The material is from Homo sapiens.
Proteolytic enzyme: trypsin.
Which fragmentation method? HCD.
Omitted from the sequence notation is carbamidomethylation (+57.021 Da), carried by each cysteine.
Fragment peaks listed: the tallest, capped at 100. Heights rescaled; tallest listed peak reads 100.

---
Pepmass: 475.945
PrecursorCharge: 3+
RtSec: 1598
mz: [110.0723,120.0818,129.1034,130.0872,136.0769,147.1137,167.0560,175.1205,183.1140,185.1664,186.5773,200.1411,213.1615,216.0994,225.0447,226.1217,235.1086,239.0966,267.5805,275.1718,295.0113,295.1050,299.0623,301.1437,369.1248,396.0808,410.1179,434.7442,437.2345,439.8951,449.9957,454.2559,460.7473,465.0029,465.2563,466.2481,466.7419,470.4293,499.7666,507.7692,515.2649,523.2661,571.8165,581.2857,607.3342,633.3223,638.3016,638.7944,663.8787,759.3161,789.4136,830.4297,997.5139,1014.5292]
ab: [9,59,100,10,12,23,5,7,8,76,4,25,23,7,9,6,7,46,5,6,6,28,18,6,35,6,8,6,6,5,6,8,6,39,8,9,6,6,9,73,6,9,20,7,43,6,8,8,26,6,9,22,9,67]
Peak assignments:
147.11 y1
275.17 y2
1014.53 y9
507.77 y9^2
571.82 y10^2
607.33 y11^2
663.88 y12^2
213.16 b2
129.10 y1-H2O
130.09 y1-NH3
185.17 a2
Rank 1: VIAKPKN[Deamidated]QAEAQK
Confidence in the match: 45%
Could also be: VLAKPQNTAEVQK (30%); VIAKPKNQ[Deamidated]AEAQK (20%); VIAKPKNQAEAQ[Deamidated]K (5%)
Measured neutral mass: 1424.813 Da